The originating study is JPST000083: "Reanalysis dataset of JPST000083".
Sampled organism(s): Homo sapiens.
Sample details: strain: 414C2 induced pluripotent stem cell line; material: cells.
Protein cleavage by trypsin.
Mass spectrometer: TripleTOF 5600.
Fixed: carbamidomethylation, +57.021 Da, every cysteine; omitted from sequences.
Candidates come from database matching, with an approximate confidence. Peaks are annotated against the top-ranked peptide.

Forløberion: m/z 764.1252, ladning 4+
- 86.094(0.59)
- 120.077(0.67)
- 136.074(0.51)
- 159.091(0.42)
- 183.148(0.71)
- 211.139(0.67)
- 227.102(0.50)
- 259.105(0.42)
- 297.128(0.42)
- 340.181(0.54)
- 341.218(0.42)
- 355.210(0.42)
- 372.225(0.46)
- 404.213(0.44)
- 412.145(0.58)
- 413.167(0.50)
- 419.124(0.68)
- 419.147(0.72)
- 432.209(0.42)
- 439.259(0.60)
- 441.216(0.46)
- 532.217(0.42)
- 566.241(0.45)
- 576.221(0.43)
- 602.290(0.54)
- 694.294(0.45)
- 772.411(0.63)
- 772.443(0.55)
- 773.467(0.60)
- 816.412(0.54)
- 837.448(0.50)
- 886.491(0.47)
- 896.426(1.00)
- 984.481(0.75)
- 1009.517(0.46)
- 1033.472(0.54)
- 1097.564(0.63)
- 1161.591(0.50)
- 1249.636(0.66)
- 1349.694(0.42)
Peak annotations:
372.225	y3
772.443	y6
886.491	y7
1161.591	y10
259.105	b2
532.217	b4
86.094	Imm-L/I
120.077	Imm-F
Rank 1: [Gln->pyro-Glu]-QFCLQNAQHDPLLTGVSSSTNPFRPQK (toss-up, 60%); something unlisted (toss-up, 40%)
Precursor neutral mass: 3052.472 Da